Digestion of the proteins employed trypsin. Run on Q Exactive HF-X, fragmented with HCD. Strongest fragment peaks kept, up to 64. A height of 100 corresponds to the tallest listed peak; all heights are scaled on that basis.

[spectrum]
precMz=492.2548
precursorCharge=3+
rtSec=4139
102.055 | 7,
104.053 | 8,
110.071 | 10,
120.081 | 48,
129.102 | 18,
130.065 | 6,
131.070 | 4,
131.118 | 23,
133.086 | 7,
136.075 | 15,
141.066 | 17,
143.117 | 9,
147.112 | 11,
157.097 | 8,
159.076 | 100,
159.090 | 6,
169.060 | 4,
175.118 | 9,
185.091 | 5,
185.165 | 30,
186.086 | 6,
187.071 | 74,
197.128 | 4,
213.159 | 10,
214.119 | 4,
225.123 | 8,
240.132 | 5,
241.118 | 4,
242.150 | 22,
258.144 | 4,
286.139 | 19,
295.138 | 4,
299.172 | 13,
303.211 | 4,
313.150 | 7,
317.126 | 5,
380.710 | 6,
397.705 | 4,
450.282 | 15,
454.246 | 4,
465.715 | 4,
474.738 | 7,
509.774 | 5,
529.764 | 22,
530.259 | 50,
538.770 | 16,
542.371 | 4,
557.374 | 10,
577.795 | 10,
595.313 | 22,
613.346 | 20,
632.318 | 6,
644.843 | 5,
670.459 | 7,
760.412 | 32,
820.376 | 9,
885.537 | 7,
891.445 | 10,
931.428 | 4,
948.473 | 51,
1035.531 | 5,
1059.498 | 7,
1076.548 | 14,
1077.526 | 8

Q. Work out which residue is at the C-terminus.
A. K, lysine.

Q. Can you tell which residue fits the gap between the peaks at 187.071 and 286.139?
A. With a residue mass of 99.068, valine (V) matches the gap of 99.068.

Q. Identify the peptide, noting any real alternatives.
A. DAVLQGMFYFRK
Probability correct: 0.99
Next best: none close

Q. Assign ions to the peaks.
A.
| m/z | ion |
|---|---|
| 104.053 | M immonium |
| 120.081 | F immonium |
| 129.102 | y1-H2O |
| 136.075 | Y immonium |
| 147.112 | y1 |
| 159.076 | a2 |
| 169.060 | b2-H2O |
| 185.165 | internal VL-CO |
| 186.086 | internal QG |
| 187.071 | b2 |
| 213.159 | internal VL |
| 242.150 | internal LQ |
| 258.144 | a3 |
| 286.139 | b3 |
| 299.172 | internal LQG |
| 303.211 | y2 |
| 317.126 | internal QGM |
| 380.710 | y5^2 |
| 450.282 | y3 |
| 474.738 | y7^2 |
| 530.259 | y8-NH3^2 |
| 538.770 | y8^2 |
| 595.313 | y9^2 |
| 613.346 | y4 |
| 644.843 | y10^2 |
| 760.412 | y5 |
| 891.445 | y6 |
| 948.473 | y7 |
| 1059.498 | y8-NH3 |

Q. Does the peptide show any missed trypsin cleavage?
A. The number of missed sites is 1: after R11.

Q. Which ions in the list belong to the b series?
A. b2 and b3.